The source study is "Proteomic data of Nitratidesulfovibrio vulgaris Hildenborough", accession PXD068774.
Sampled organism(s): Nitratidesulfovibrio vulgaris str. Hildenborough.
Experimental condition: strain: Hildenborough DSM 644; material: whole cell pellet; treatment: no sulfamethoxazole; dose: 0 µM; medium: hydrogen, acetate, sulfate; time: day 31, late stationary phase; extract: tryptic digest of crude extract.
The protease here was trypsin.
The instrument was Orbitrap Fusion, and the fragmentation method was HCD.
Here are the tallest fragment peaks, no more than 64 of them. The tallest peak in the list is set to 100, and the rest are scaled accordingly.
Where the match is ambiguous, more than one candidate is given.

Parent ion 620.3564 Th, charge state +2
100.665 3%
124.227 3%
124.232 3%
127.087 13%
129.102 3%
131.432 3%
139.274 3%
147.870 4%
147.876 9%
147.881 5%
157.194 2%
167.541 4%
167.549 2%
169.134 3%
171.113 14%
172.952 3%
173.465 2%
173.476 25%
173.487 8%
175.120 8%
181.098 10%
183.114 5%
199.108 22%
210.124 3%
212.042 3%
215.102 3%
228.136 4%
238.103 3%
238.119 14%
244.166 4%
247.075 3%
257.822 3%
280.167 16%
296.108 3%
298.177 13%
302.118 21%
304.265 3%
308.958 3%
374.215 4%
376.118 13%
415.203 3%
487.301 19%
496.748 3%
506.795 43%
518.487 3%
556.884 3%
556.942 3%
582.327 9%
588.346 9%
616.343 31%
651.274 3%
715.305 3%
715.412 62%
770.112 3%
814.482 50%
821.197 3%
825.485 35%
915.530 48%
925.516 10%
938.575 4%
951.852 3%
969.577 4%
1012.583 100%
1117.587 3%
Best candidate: GAVPTVVELQAR - 99%
Elemental formula: C54H94N16O17
Theoretical neutral mass: 1238.6983 Da
From protein: DNA repair protein RadA (radA, Q72BP4)
Residues: 431-442
Organism: Nitratidesulfovibrio vulgaris
Order taken from the database: G1-V3, Q10-A11
Annotated peaks: 1012.583 = y9+; 715.412 = y6+; 814.482 = y7+; 915.530 = y8+; 506.795 = y9++; 616.343 = y5+; 199.108 = internal PT; 487.301 = y4+; 280.167 = internal VPT-H2O; 171.113 = internal AV; 298.177 = internal VPT; 181.098 = internal PT-H2O; 175.120 = y1+; 228.136 = b3+; 374.215 = y3+; 210.124 = b3-H2O+